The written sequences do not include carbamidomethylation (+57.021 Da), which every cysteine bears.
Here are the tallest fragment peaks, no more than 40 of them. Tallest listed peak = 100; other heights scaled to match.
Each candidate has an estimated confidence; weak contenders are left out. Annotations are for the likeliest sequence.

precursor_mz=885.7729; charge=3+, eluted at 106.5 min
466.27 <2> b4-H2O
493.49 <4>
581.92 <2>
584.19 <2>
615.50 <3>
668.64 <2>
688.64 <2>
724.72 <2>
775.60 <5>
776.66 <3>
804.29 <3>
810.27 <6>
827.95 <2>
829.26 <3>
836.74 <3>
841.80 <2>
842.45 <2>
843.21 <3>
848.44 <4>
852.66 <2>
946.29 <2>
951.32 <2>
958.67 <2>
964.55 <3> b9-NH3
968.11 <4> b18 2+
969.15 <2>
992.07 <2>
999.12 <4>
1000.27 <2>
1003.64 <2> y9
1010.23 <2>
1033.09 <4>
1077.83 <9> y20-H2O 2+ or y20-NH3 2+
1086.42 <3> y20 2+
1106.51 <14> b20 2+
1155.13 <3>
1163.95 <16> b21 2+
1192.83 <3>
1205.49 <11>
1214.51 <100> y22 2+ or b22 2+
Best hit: LNQKPPSSEELEGENPGKEFDTPL (prob. 90%)
Modified residues: none
Monoisotopic mass: 2654.2712 Da
Protein match: 1-phosphatidylinositol 4,5-bisphosphate phosphodiesterase beta-1 (PLCB1, P10894)
Location: 1193-1216
Precursor neutral mass: 2654.297 Da

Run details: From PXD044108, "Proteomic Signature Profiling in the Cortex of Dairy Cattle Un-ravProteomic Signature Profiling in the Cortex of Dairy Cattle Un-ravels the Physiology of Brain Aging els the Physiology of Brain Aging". Derived from Bos taurus. Recorded for this sample: material: brain cortex; health: healthy; treatment: adult (7-12 years). Protease: trypsin. Mass spectrometer: LTQ Orbitrap. Fragmentation method: CID. Fragment tolerance: 0.5 m/z.